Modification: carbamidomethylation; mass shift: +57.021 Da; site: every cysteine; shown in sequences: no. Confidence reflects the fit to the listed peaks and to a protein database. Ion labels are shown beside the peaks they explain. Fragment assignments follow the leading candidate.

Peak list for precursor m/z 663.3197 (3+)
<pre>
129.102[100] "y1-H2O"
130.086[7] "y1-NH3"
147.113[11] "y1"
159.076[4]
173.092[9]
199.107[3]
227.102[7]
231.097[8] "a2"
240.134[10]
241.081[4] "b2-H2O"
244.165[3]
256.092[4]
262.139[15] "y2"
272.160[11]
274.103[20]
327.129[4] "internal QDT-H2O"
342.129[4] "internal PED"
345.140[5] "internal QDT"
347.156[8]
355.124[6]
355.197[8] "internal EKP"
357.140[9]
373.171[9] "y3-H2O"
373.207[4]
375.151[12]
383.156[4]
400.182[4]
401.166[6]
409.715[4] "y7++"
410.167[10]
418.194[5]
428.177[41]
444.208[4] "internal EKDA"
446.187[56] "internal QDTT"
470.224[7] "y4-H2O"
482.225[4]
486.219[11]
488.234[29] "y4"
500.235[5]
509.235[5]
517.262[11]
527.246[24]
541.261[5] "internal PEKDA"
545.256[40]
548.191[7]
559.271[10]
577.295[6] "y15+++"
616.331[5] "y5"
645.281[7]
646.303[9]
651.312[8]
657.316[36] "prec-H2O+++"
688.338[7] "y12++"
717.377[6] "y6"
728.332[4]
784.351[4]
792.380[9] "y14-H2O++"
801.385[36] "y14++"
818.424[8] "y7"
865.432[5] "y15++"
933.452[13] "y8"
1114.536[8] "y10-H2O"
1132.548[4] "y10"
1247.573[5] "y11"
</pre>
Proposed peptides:
* EEKPEKDAQDTTKPEDK [0.99]
PTMs: none; Chemical formula: C82H134N22O35; Precursor error: -0.5 ppm; Explained intensity: 57%; Protein: Brain acid soluble protein 1 (BASP1, P80724); Protein positions: 56-72; Observed mass: 1986.937 Da; Residues the ladder does not order: P4-E5, A8-Q9, P14-E15

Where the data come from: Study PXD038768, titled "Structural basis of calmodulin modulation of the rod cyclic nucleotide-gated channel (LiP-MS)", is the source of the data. Taxonomy: Bos taurus. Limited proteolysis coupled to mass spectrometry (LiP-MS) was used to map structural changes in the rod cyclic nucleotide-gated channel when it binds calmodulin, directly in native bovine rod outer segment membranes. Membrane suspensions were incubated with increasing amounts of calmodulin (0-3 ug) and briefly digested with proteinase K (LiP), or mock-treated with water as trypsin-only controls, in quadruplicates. The digest was prepared with trypsin. Instrument: Orbitrap Exploris 480 (fragmentation by HCD).